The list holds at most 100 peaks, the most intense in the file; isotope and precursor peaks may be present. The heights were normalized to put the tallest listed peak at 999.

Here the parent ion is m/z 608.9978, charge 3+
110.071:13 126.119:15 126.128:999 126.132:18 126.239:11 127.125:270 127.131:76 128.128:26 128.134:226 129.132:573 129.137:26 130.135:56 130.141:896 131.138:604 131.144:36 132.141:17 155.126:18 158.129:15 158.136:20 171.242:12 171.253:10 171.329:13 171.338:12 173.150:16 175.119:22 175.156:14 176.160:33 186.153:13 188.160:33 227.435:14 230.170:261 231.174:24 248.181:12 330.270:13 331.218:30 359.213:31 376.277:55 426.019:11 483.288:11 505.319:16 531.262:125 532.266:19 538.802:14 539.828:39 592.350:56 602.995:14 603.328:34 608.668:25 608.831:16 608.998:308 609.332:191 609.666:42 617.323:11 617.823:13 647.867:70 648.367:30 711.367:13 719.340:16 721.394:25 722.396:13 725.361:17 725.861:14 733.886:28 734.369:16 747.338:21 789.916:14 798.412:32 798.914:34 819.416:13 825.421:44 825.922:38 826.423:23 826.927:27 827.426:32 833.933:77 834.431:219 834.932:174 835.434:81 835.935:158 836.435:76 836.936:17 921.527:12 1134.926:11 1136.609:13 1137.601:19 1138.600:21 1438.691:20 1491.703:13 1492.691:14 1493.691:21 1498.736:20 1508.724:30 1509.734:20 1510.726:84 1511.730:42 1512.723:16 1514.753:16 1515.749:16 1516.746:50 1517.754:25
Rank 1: [TMT6plex]-EGDSEK[TMT6plex]ESEK[TMT6plex], 99%
Elemental formula: C68[13C]12H132N15[15N]3O29; Share of listed intensity explained: 74%; Bond coverage: 7 of 9; Source protein: SWI/SNF complex subunit SMARCC2 (SMARCC2, Q8TAQ2); Residues: 803-812; Organism: Homo sapiens; Stretches of unproven order: G2-D3, S4-E5
Interpreted peaks:
* 126.128 = reporter ion
* 130.141 = reporter ion
* 131.138 = reporter ion
* 129.132 = reporter ion
* 608.998 = precursor+++
* 127.125 = reporter ion
* 230.170 = tag ion
* 128.134 = reporter ion
* 609.332 = precursor+++ isotope
* 531.262 = b3
* 127.131 = reporter ion
* 647.867 = y7++
* 592.350 = y3
* 130.135 = reporter ion
* 376.277 = y1
* 609.666 = precursor+++ 2nd isotope
* 539.828 = y5++
* 131.144 = reporter ion
* 603.328 = precursor-NH3+++
* 359.213 = b1
* 648.367 = y7++ isotope
* 331.218 = a1
* 733.886 = y9++
* 128.128 = reporter ion
* 129.137 = reporter ion
* 721.394 = y4
* 231.174 = tag ion isotope
* 747.338 = b5
* 532.266 = b3 isotope
* 126.132 = reporter ion
* 725.361 = b9++
* 132.141 = reporter ion isotope
* 719.340 = a5
* 505.319 = y2
* 126.119 = reporter ion
* 725.861 = b9++ isotope
* 602.995 = precursor-H2O+++
* 722.396 = y4 isotope
* 617.823 = b7++ isotope
* 617.323 = b7++

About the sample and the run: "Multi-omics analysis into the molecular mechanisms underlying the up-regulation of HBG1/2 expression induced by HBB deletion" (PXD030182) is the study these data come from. Species: Homo sapiens. FASP trypsin digestion, 6-plex TMT labelling, HPLC peptide fractionation, TiO2 phosphopeptide enrichment; nano-LC (EASY-nLC 1000) C18 gradient with formic acid/acetonitrile, Orbitrap Exploris 480, DDA top-15 HCD. Enzymatic digestion was performed using trypsin. The peptide ions were fragmented by HCD.